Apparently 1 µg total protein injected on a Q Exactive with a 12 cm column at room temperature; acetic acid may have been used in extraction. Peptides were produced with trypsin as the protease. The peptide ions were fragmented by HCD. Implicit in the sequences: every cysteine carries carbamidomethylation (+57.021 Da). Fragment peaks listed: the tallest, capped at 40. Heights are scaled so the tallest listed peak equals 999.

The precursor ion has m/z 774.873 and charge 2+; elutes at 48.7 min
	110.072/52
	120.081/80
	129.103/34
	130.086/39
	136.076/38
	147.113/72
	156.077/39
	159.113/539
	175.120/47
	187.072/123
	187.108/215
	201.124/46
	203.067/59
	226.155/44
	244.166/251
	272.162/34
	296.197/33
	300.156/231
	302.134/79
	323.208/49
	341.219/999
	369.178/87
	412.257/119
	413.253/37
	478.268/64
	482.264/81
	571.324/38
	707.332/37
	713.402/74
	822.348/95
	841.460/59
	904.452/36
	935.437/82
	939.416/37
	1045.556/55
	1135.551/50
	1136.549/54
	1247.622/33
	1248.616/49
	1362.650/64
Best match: SVDSDGFQGMLAPPK, probability 0.99
Modifications: none
Calculated mass: 1547.7290 Da
Matched intensity: 68%
Stretches of unproven order: S1-V2, S4-D5, G6-F7, G9-L11
Peak assignments:
120.081: imm(F)
129.103: y1-H2O
130.086: y1-NH3
147.113: y1
159.113: a2
187.108: b2
203.067: int. DS
226.155: y2-H2O
244.166: y2
302.134: b3
323.208: y3-H2O
341.219: y3
412.257: y4
713.402: y7
841.460: y8
1045.556: y10
1247.622: y12
1248.616: y12 iso1
1362.650: y13